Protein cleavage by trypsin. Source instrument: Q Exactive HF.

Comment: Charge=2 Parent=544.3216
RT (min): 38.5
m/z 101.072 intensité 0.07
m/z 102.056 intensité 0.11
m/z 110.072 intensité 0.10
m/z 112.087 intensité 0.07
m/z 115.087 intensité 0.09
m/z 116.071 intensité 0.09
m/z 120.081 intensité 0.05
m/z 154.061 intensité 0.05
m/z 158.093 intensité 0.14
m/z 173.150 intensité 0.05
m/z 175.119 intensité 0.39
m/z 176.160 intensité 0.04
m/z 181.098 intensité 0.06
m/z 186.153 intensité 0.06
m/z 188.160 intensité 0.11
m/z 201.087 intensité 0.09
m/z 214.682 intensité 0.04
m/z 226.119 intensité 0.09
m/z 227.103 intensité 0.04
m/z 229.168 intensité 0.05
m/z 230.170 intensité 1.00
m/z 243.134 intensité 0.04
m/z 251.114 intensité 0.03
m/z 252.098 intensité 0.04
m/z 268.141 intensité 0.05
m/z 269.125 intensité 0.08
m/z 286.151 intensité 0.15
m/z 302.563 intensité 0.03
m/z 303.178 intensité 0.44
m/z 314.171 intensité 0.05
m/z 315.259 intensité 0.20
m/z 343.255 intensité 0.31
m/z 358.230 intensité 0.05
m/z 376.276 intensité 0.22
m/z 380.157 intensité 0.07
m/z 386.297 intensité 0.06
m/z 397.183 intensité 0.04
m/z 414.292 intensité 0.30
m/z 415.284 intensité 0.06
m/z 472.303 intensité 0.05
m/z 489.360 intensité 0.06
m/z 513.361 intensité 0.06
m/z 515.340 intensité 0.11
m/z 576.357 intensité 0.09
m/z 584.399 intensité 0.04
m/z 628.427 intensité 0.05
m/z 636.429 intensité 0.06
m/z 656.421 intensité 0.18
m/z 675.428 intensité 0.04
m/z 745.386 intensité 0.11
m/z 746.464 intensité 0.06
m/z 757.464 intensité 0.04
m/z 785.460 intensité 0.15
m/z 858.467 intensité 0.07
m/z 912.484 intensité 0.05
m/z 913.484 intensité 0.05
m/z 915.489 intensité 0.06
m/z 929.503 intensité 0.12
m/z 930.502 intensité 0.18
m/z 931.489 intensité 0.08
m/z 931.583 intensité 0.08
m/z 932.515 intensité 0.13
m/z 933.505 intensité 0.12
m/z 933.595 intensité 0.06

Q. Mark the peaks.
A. y1 175.119, y2 303.178, y6 745.386, b1 343.255, b2 414.292, b4 656.421, b5 785.460, y1-NH3 158.093, y2-NH3 286.151, a1 315.259, a2 386.297, a3 515.340, a4 628.427, a5 757.464, internal-AEL 314.171, immonium Q 101.072, immonium E 102.056, immonium R-NH3 112.087, cleaved tag 230.170

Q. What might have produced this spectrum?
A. (tmt)-LAELEQR, 90%